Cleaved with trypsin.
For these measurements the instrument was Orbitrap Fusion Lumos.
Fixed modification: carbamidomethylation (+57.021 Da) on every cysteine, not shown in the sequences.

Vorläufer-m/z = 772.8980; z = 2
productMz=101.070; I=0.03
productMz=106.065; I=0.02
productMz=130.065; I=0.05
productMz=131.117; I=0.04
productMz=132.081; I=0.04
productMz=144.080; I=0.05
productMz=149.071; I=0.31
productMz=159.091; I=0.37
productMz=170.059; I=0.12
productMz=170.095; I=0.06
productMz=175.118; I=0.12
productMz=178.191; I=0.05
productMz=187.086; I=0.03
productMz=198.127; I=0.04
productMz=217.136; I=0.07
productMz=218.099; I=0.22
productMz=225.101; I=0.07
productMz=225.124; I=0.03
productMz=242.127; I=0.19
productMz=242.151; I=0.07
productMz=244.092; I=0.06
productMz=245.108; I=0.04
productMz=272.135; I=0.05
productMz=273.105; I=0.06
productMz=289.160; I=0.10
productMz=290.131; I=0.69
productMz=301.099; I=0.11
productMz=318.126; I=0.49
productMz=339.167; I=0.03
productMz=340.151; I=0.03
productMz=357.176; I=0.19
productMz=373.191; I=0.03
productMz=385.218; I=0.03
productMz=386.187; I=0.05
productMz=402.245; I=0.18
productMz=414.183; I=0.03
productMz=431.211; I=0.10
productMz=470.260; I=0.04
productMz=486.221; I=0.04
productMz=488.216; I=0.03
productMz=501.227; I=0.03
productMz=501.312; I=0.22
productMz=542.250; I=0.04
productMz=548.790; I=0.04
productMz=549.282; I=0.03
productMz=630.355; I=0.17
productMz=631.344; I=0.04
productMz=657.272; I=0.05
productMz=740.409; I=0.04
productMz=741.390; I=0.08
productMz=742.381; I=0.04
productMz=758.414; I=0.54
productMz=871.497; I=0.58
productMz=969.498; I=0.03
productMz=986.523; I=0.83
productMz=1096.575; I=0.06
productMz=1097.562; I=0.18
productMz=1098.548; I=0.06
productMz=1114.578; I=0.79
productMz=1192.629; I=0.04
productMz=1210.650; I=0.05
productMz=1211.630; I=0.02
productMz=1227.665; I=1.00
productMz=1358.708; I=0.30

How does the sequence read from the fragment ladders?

Since the precursor at m/z 772.8980 has charge 2+, its neutral mass is 1543.781 Da.

For the y series, read from the C-terminus and start from water plus a proton (19.018):
y1 175.118: +156.100 = R
y2 289.160: +114.042 = N
y3 402.245: +113.085 = L/I
y4 501.312: +99.067 = V
y5 630.355: +129.043 = E
y6 758.414: +128.059 = Q
y7 871.497: +113.083 = L/I
y8 986.523: +115.026 = D
y9 1114.578: +128.055 = Q
y10 1227.665: +113.087 = L/I
y11 1358.708: +131.043 = M
What remains between the final y ion and the whole peptide (MH+)? 186.08 = W

b ladder, read from the N-terminal end, beginning with a proton (1.007):
b2 318.126: +317.119 = perhaps M + W (order unknown)
b3 431.211: +113.085 = L/I

WMLQDIQEVLNR matches; calculated mass 1543.782 Da. The ladders do not distinguish L from I.

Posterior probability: 99%
Fragment annotation:
| m/z | ion |
|---|---|
| 101.070 | Q immonium |
| 159.091 | W immonium |
| 175.118 | y1 |
| 242.151 | int. LQ |
| 244.092 | int. QD |
| 272.135 | y2-NH3 |
| 289.160 | y2 |
| 290.131 | a2 |
| 318.126 | b2 |
| 357.176 | int. LQD |
| 373.191 | int. MLQ |
| 385.218 | y3-NH3 |
| 402.245 | y3 |
| 431.211 | b3 |
| 470.260 | int. LQDI |
| 486.221 | int. DIQE |
| 488.216 | int. MLQD |
| 501.312 | y4 |
| 548.790 | y9-H2O^2 |
| 549.282 | y9-NH3^2 |
| 630.355 | y5 |
| 657.272 | b5-NH3 |
| 740.409 | y6-H2O |
| 741.390 | y6-NH3 |
| 758.414 | y6 |
| 871.497 | y7 |
| 969.498 | y8-NH3 |
| 986.523 | y8 |
| 1096.575 | y9-H2O |
| 1097.562 | y9-NH3 |
| 1114.578 | y9 |
| 1210.650 | y10-NH3 |
| 1227.665 | y10 |
| 1358.708 | y11 |